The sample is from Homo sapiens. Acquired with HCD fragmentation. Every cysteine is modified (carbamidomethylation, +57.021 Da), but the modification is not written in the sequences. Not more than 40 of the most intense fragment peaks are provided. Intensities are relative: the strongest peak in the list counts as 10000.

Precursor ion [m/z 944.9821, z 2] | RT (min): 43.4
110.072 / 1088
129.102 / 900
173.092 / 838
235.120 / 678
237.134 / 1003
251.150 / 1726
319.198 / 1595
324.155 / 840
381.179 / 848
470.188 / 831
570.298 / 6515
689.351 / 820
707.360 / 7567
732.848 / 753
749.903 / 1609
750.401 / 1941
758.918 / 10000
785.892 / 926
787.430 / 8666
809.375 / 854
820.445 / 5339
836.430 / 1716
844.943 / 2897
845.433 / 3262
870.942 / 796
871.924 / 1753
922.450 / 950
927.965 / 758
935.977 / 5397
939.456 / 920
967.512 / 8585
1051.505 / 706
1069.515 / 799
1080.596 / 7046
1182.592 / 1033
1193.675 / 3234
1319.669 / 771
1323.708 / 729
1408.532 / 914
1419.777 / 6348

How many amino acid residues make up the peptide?
It contains 18 residues.

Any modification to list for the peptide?
No, none.

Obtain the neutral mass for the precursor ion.
Using (m/z − 1.00728) × 2, the mass is 1887.950 Da.

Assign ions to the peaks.
319.198 is y3+; 570.298 is y6+; 707.360 is y7+; 820.445 is y8+; 967.512 is y9+; 1080.596 is y10+; 1193.675 is y11+; 1419.777 is y13+; 758.918 is y14++; 787.430 is y15++; 844.943 is y16++; 470.188 is b5+; 809.375 is b8+; 922.450 is b9+; 1069.515 is b10+; 1182.592 is b11+; 1319.669 is b12+; 785.892 is b15++; 871.924 is b17++; 129.102 is y1-H2O+; 689.351 is y7-H2O+; 749.903 is y14-H2O++; 750.401 is y14-NH3++; 836.430 is y16-NH3++; 1051.505 is b10-H2O+; 173.092 is a2+; 935.977 is prec-H2O++; 251.150 is IH internal; 324.155 is PPE internal; 381.179 is GPPE internal; 110.072 is H immonium

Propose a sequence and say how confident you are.
  AEDGPPELLFIHGGHTAK (prob. 0.99)

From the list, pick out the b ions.
b5, b8, b9, b10, b11, b12, b15 and b17.